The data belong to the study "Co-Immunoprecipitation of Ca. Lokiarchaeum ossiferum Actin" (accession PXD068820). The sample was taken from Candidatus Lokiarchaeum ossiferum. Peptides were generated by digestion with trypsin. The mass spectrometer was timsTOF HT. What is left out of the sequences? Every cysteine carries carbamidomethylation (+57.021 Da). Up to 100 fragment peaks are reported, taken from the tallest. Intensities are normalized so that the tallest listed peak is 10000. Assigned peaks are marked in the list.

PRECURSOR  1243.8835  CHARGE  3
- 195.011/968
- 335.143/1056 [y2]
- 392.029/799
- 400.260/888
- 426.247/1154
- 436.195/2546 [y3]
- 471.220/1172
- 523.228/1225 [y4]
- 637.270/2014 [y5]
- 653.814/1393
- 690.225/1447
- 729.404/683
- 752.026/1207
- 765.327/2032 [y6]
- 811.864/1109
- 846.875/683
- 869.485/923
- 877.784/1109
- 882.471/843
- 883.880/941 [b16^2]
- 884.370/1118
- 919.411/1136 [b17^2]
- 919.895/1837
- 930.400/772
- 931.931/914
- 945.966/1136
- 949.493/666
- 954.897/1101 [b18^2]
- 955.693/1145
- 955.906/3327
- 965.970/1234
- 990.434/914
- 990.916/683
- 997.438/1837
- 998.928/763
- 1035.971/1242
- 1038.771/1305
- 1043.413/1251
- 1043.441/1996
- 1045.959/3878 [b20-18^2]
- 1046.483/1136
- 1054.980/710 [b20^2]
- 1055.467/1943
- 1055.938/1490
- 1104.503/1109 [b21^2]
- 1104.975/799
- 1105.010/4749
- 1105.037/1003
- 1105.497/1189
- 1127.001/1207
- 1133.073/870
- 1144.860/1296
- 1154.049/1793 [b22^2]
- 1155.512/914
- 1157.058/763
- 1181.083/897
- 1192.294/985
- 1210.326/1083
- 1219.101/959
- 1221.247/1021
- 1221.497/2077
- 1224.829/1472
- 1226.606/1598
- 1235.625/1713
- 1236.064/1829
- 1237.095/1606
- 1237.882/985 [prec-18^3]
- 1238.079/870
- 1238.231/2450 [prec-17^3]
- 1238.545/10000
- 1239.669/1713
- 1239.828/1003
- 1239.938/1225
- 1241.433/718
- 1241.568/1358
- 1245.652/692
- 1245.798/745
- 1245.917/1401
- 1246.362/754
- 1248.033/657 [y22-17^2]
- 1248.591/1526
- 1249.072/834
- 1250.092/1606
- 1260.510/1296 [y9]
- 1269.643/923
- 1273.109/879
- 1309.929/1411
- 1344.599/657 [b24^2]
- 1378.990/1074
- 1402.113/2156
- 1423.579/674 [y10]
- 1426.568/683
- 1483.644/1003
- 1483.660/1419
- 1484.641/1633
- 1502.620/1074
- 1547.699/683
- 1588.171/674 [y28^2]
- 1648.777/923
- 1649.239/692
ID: MYFLTAHHCGMGTASTAASIVVYW(diox)NYQNSTCR
Estimated probability: 40%
Measured neutral mass: 3728.629 Da